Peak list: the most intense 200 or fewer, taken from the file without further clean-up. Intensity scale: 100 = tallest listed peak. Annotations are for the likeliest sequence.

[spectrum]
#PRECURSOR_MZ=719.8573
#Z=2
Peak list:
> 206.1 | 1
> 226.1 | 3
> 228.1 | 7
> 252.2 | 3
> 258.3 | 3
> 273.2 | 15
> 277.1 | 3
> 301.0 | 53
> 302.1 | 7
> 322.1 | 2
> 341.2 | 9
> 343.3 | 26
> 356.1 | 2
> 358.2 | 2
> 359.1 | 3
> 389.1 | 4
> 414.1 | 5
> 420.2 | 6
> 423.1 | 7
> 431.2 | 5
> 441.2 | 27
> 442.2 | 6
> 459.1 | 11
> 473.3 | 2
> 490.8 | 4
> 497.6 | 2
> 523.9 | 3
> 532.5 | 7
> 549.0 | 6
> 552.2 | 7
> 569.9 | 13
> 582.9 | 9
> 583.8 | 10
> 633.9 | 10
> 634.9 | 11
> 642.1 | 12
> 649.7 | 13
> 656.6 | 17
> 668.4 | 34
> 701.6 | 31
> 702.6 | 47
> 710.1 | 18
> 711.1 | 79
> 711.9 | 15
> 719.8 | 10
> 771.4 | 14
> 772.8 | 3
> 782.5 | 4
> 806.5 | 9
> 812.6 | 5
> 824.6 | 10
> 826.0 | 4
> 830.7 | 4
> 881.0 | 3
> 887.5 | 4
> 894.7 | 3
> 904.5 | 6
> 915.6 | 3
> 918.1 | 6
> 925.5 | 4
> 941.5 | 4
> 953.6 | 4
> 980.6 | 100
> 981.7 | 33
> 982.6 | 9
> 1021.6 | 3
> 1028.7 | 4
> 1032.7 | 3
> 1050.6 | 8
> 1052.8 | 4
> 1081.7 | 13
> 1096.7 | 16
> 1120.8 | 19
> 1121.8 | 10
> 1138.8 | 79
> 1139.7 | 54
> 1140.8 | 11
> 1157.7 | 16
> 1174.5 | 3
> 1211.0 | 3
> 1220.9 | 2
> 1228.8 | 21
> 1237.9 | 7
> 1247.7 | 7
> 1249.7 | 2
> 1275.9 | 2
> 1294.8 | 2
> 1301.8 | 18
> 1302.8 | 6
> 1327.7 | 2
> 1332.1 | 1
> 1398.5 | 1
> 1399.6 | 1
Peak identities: 343.3 = y3; 668.4 = y6; 782.5 = y7; 980.6 = y9; 490.8 = y9 2+; 1081.7 = y10; 1138.8 = y11; 569.9 = y11 2+; 1301.8 = y12; 301.0 = b2; 358.2 = b3; 459.1 = b4; 771.4 = b7; 1096.7 = b10; 341.2 = b3-NH3; 441.2 = b4-H2O; 1247.7 = b12-NH3; 273.2 = a2; 431.2 = a4; 711.1 = prec-H2O 2+; 442.2 = b4-H2O M+1; 981.7 = y9 M+1; 1139.7 = y11 M+1; 1302.8 = y12 M+1
Shortlist:
- HYGTPTNPVEPAR (99%)
PTMs: none
Mass error: -0.0 ppm
Explained intensity: 56%
Cleavages seen: 7 of 12
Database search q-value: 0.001
Measured neutral mass: 1437.700 Da
Order not shown by the fragments: P5-T6, P8-E10, P11-R13

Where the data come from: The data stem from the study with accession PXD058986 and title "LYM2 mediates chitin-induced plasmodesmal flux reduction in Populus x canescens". Derived from Populus tremula x Populus alba. Conditions of this sample: strain: INRA 717-1B4; material: leaf; extract: chitin bead affinity pull-down, SDS-PAGE gel slice in-gel tryptic digest. Proteins were cut into peptides with trypsin. Measurements were performed with LTQ Orbitrap Velos as the instrument. Fragments were measured at unit resolution, so match them within 0.5 m/z.